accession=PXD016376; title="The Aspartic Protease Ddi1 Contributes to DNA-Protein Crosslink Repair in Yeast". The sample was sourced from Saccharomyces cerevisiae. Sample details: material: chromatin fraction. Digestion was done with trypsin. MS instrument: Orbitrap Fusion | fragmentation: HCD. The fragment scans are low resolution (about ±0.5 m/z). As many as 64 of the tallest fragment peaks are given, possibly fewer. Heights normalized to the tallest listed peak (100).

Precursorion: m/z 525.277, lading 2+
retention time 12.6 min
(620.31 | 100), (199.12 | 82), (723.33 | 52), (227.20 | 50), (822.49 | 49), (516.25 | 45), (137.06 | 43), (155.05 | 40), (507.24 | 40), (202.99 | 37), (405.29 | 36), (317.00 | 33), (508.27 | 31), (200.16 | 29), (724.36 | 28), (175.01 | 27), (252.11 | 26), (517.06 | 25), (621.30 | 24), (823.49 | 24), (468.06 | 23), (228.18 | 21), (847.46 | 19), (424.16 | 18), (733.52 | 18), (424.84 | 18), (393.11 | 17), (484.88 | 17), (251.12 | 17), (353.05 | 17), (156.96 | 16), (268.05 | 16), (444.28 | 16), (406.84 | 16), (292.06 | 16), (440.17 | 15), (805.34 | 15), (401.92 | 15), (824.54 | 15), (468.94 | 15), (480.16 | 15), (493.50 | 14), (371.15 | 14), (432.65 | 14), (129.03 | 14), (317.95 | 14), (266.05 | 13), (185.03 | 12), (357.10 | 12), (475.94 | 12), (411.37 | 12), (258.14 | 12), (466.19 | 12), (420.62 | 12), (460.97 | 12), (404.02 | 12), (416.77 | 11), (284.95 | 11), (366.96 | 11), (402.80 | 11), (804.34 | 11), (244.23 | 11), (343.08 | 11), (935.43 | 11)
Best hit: SDNLSQHIK[+8.0142]
Confidence: 50%
Close rivals: SDNLSQHLK[+8.0142], 50%
The sequence fits with Ile and with Leu.
Assigned peaks, taking the likeliest candidate:
ion	m/z
y5	620.31
precursor-H2O++	516.25
y1-H2O	137.06
y1	155.05
b2	202.99
y3	405.29
b3	317.00
a2	175.01
y5 isotope	621.30
y7	847.46
y7++	424.16
y6	733.52
y2-NH3	251.12
y2	268.05
b2-H2O	185.03